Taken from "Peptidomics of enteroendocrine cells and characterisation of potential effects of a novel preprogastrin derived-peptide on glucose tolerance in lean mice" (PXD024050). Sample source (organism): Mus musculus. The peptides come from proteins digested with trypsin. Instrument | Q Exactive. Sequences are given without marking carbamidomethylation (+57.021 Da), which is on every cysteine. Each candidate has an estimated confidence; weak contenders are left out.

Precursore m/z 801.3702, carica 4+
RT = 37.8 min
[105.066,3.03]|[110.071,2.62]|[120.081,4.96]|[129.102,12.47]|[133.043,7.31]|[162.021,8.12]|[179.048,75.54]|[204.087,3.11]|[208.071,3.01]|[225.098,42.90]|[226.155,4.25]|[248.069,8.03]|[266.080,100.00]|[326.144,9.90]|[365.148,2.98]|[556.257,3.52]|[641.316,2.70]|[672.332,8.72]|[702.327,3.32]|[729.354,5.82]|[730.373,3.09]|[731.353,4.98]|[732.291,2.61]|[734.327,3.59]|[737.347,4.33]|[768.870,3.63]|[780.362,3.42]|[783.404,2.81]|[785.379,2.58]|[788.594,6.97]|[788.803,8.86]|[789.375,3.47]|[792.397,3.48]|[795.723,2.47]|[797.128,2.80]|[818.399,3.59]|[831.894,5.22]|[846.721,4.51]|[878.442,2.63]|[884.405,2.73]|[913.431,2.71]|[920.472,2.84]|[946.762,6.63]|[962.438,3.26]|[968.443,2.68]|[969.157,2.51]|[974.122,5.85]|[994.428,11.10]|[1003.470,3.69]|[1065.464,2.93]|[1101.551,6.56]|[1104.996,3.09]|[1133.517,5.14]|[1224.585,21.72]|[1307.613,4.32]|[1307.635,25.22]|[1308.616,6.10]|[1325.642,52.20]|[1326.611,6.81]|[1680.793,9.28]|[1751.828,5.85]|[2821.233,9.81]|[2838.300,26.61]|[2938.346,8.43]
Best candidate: SHTSEDARLNITPNSGATGNNAGPKSMEVSC (90%)
Mods: only the fixed ones; Formula: C127H208N42O51S2; Precursor mass error: +3.2 ppm; Matched intensity: 74%; Backbone bonds with an ion: 14 of 30; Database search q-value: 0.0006; From protein: Protein NDRG1 (Ndrg1, Q62433); Residues: 364-394; Observed mass: 3201.452 Da; Residues whose order the peaks leave open: S1-H2, S4-N10, P13-N14, S15-G16, T18-N21, P24-E28
Matched peaks: 266.08 [y2], 179.05 [y1], 1325.64 [b12], 225.10 [b2], 2838.30 [b28], 1307.64 [b12-H2O], 1224.59 [b11], 994.43 [y9], 326.14 [b3], 2821.23 [b28-NH3], 1680.79 [b16], 672.33 [int. PKSMEV], 248.07 [y2-H2O], 133.04 [immonium C(cam)], 946.76 [b28+++], 1308.62 [b12-NH3], 1751.83 [b17], 831.89 [b16-H2O++], 1133.52 [b23++], 226.16 [int. PK], 1003.47 [b20-H2O++], 768.87 [b14++], 556.26 [b10++], 1105.00 [b22++], 365.15 [y3], 1065.46 [y10], 110.07 [immonium H]